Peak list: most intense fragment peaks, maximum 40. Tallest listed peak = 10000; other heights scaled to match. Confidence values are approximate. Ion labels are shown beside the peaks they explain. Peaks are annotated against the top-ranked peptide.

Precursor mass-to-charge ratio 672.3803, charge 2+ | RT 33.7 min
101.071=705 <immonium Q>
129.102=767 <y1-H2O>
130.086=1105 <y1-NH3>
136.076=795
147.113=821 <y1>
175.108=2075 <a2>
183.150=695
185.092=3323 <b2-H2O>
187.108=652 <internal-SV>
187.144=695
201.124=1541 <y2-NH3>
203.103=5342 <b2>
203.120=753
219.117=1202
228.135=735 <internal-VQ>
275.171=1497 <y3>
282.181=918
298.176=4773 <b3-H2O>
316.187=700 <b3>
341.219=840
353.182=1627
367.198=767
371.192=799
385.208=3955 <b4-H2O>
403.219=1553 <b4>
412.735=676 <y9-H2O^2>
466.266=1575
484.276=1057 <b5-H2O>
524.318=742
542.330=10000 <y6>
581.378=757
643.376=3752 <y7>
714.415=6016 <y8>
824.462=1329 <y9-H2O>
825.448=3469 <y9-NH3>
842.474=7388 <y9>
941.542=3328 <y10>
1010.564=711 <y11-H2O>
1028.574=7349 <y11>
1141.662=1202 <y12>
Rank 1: TTISVQATPGLGAK [very strong]
Modified residues: none; Molecular formula: C58H102N16O20; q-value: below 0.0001; Source protein: (S)-ureidoglycine aminohydrolase (H16_B2457, Q0JYD5); Residues: 42-55; Precursor neutral mass: 1342.746 Da; Residues the ladder does not order: P9-L11, G12-A13

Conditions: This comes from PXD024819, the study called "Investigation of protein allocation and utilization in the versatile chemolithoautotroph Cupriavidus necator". This sample is of Cupriavidus necator H16 origin. Recorded for this sample: strain: H16 (DSM 428); genome: GCA_000009285.2; material: whole cells; setting: chemostat steady state; medium: minimal medium, ammonium limitation (fructose carbon source); dilution rate: 0.20 per hour. Enzyme: trypsin. The fragmentation method was HCD, and the measurements were made on Q Exactive HF.